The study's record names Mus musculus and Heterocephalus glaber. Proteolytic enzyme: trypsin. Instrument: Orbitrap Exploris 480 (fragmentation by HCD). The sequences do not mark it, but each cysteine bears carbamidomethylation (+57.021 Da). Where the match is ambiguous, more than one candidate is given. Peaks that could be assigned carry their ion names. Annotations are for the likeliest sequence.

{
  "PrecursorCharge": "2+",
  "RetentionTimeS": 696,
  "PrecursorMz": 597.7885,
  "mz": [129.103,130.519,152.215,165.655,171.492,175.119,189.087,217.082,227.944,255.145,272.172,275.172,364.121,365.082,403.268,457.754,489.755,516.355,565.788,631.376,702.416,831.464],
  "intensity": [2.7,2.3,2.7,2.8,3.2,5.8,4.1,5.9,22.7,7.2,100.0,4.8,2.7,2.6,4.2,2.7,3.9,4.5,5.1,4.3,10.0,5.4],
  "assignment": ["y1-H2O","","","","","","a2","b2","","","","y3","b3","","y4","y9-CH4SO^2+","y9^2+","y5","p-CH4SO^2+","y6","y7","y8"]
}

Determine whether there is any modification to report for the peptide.
Yes, the peptide is modified: oxidation on M3.

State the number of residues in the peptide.
A total of 11 residues.

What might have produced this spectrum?
SEM(+15.99)EADIKAGK (0.99)

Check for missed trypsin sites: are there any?
The peptide has 1, after K8.

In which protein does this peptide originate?
Protein PALS2 (Pals2, Q9JLB0, Mus musculus), residues 406 to 416 (not unique: other genes encoding it, 2).

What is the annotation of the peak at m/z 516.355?
The identity of the m/z 516.355 peak is y5: the last 5 residues (IKAGK), charge 1+.